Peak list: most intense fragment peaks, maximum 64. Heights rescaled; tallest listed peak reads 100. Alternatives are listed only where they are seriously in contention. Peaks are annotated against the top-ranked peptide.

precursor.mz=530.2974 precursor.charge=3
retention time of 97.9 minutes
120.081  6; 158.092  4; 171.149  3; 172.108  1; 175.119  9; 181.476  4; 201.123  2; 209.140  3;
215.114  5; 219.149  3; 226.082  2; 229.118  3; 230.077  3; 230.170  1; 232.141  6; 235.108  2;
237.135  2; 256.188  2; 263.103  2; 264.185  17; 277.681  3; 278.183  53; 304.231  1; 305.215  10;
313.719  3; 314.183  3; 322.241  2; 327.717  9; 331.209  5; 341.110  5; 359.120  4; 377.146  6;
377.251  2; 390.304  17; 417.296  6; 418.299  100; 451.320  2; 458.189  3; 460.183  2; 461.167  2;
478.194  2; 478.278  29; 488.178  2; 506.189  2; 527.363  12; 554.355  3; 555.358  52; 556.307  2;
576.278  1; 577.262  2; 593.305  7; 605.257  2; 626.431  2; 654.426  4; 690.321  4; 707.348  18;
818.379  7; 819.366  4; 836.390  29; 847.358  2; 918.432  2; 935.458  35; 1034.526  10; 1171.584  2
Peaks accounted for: 120.081: imm F, 158.092: y1-NH3, 175.119: y1, 201.123: VE-CO internal, 209.140: HV-CO internal, 215.114: y2-NH3, 229.118: VE internal, 230.077: ND internal, 232.141: y2, 235.108: DF-CO internal, 237.135: HV internal, 263.103: DF internal, 278.183: b2++, 305.215: tag ion, 314.183: y3-NH3, 327.717: b3++, 331.209: y3, 341.110: END-H2O internal, 359.120: END internal, 377.146: NDF internal, 377.251: b4++, 390.304: a1, 418.299: b1, 458.189: VEND internal, 478.278: y4, 506.189: ENDF internal, 527.363: a2, 555.358: b2, 556.307: b7++, 576.278: y5-NH3, 593.305: y5, 626.431: a3, 654.426: b3, 690.321: y6-NH3, 707.348: y6, 818.379: y7-H2O, 819.366: y7-NH3, 836.390: y7, 918.432: y8-NH3, 935.458: y8, 1034.526: y9, 1171.584: y10
Proposed peptide: (tmtpro)-LHVVENDFVGR (very high)
PTMs: a TMTpro tag on the N-terminus; Calculated mass: 1587.8694 Da; Intensity explained: 88%; Cleavages seen: 10 of 10; Source protein: Plakophilin-2 (Pkp2, Q9CQ73); Position in protein: 90-100; Taxon: Mus musculus; Stretches of unproven order: none

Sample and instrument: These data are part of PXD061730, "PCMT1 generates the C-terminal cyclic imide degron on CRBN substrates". The study covers Homo sapiens and Mus musculus. Conditions of this sample: run type: fraction series; material: hippocampus; tmt channels: wild type and Crbn knockout mice (4 each); fraction: 7. Protein digestion was performed with trypsin. These are HCD spectra acquired on Orbitrap Eclipse.